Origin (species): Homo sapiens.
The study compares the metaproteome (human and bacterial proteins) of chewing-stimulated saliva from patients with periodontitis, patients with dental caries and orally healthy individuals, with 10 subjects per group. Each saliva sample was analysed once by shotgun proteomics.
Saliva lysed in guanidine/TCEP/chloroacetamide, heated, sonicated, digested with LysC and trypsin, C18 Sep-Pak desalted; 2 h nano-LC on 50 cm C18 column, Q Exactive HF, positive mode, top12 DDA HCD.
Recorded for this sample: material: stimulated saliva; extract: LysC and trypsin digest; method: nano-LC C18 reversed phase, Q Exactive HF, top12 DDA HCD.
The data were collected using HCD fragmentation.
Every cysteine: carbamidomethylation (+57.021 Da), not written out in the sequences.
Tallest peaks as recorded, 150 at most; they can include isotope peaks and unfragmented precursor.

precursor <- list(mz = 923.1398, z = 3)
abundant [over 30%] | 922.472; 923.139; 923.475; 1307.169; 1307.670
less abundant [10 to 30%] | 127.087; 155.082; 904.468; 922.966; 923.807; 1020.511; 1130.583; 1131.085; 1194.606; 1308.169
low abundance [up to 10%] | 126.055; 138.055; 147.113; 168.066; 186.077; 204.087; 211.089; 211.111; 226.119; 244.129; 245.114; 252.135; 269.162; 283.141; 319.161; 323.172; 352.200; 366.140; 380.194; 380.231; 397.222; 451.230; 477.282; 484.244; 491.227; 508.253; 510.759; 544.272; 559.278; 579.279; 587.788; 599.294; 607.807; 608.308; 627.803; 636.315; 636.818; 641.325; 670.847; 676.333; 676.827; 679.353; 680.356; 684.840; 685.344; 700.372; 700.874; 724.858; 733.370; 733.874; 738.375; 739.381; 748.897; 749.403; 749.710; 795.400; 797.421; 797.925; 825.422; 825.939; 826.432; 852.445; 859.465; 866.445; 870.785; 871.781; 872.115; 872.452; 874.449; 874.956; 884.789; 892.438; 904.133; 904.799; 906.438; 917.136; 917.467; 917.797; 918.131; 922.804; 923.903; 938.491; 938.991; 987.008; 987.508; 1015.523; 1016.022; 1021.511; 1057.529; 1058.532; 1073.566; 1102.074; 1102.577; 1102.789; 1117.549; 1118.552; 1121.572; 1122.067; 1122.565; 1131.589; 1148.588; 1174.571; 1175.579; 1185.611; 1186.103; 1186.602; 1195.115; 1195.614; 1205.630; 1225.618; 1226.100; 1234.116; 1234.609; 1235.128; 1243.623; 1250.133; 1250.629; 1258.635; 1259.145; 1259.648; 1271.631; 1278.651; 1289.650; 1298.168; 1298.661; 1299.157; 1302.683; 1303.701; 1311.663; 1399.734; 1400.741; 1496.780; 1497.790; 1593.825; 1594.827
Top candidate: GPPQQGGNRPQGPPPPGKPQGPPPQGDK [very high]
PTMs: none
Theoretical neutral mass: 2766.3950 Da
From protein: Basic salivary proline-rich protein 1 (PRB1, P04280)
Position in protein: 242-269
Stretches of unproven order: N8-R9, P10-Q11, G17-K18, P19-Q20, P24-Q25, G26-D27
Interpreted peaks:
127.09	a2
147.11	y1
155.08	b2
226.12	internal-PQ
244.13	y2-H2O
245.11	y2-NH3
252.14	b3
283.14	internal-PQG
319.16	y3
323.17	internal-PPQ
352.20	a4
380.19	b4
380.23	internal-PPGK
451.23	internal-PPQQ
477.28	internal-PPPGK
491.23	b5-NH3
508.25	b5
510.76	y10++
544.27	y5
559.28	b11++
579.28	b12-NH3++
587.79	b12++
627.80	b13-NH3++
636.32	b13++
636.82	b13++ 13C
641.33	y6
676.33	b14-NH3++
684.84	b14++
685.34	b14++ 13C
700.37	y14++
700.87	y14++ 13C
724.86	b15-NH3++
733.37	b15++
733.87	b15++ 13C
738.38	y7
739.38	y7 13C
748.90	y15++
749.40	y15++ 13C
795.40	y8
797.42	y16++
797.93	y16++ 13C
825.94	y17++
871.78	y26+++
872.12	y26+++ 13C
872.45	y26+++ 13C2
874.45	b18++
874.96	b18++ 13C
892.44	b9
904.13	y27+++
904.47	y27+++ 13C
904.80	y27+++ 13C2
906.44	y9-NH3
917.14	parent-H2O+++
917.47	parent-NH3+++
917.80	parent-NH3+++ 13C
918.13	parent-NH3+++ 13C2
923.14	parent+++
923.48	parent+++ 13C
923.81	parent+++ 13C2
938.49	y19++
938.99	y19++ 13C
987.01	b20++
987.51	b20++ 13C
1015.52	b21++
1016.02	b21++ 13C
1020.51	y10
1021.51	y10 13C
1073.57	y21++
1102.07	y22++
1102.58	y22++ 13C
1117.55	b11
1118.55	b11 13C
1121.57	y23-H2O++
1122.07	y23-H2O++ 13C
1122.57	y23-H2O++ 13C2
1130.58	y23++
1131.09	y23++ 13C
1131.59	y23++ 13C2
1174.57	b12
1175.58	b12 13C
1185.61	y24-H2O++
1186.10	y24-NH3++
1186.60	y24-NH3++ 13C
1194.61	y24++
1195.12	y24++ 13C
1195.61	y24++ 13C2
1205.63	y12
1243.62	a13
1250.13	y25-NH3++
1250.63	y25-NH3++ 13C
1258.64	y25++
1259.15	y25++ 13C
1259.65	y25++ 13C2
1271.63	b13
1298.17	y26-H2O++
1298.66	y26-NH3++
1299.16	y26-NH3++ 13C
1302.68	y13
1307.17	y26++
1307.67	y26++ 13C
1308.17	y26++ 13C2
1399.73	y14
1400.74	y14 13C
1496.78	y15
1497.79	y15 13C
1593.83	y16
1594.83	y16 13C